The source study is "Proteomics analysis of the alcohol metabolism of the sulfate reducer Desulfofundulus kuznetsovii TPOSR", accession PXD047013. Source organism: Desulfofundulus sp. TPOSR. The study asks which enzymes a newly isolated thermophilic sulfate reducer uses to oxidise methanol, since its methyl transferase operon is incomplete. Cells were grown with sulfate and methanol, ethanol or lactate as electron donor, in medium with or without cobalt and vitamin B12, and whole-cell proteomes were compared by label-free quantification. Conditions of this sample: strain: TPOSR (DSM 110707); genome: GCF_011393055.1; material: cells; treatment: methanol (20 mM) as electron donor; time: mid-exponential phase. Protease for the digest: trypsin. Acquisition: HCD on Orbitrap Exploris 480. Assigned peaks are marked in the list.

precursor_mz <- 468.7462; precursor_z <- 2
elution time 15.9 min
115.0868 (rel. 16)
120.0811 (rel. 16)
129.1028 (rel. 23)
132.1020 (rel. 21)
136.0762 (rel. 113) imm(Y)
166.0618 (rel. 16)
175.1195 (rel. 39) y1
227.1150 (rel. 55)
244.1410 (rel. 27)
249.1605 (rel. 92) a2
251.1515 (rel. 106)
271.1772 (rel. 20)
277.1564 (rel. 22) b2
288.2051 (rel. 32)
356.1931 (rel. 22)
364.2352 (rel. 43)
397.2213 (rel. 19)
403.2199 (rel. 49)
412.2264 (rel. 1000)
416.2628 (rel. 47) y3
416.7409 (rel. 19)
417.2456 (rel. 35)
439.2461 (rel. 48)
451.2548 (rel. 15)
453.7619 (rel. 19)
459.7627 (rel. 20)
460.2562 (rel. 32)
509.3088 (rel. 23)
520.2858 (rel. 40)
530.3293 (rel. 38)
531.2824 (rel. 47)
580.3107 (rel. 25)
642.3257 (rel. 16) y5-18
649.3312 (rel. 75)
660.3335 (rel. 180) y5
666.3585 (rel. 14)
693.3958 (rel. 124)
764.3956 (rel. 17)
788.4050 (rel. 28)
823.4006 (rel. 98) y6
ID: LYEDLQR
Assignment confidence: highly likely, 95%
Chemical formula: C41H65N11O14; Calculated mass: 935.4712 Da; Mass error: +7.0 ppm; Explained intensity: 23%; Protein match: DEAD/DEAH box helicase (GFC01_00860, A0A6N7INE7); Protein positions: 682-688; Neutral mass: 935.478 Da; Order taken from the database: E3-D4, L5-Q6